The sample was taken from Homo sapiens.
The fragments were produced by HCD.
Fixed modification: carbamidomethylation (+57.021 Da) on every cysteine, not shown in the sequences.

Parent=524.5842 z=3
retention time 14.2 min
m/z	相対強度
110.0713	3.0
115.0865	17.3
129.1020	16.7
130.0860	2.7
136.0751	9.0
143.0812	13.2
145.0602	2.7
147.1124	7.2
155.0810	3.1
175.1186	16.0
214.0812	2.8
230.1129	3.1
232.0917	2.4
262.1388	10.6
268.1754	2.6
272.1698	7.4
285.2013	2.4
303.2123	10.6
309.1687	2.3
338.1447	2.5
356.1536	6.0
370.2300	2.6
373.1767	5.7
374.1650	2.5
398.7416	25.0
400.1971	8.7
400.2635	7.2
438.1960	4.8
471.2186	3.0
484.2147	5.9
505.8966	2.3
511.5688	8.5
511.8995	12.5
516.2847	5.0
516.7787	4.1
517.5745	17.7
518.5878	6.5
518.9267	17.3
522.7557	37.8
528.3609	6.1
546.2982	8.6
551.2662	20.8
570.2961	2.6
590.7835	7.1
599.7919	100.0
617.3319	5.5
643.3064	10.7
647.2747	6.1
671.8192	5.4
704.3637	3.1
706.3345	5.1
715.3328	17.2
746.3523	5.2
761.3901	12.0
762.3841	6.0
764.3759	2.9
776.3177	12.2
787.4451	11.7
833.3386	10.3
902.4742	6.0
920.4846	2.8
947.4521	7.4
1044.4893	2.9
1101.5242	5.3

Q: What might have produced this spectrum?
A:
* AASGSPGPGEGSAGGEKR 0.99

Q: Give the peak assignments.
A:
115.0865	a2
143.0812	b2
145.0602	internal SG
155.0810	internal PG
175.1186	y1
214.0812	internal SGS-18
230.1129	b3
232.0917	internal SGS
285.2013	y2-18
303.2123	y2
309.1687	y6^2
356.1536	b5-18
374.1650	b5
438.1960	internal PGPGE
471.2186	b6
522.7557	y11^2
546.2982	y5
551.2662	y12^2
590.7835	y13-18^2
599.7919	y13^2
617.3319	y6
643.3064	y14^2
671.8192	y15^2
704.3637	y7
706.3345	y16-18^2
715.3328	y16^2
761.3901	y8
947.4521	y10
1101.5242	y12

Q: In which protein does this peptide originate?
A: Transcription intermediary factor 1-beta (TRIM28, Q13263), residues 15 to 32.

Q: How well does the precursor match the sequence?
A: The error is -1.8 ppm, given a calculated m/z of 524.5851.

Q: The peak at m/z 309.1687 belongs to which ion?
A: m/z 309.1687 represents y6^2, namely the last 6 residues (AGGEKR), charge 2+.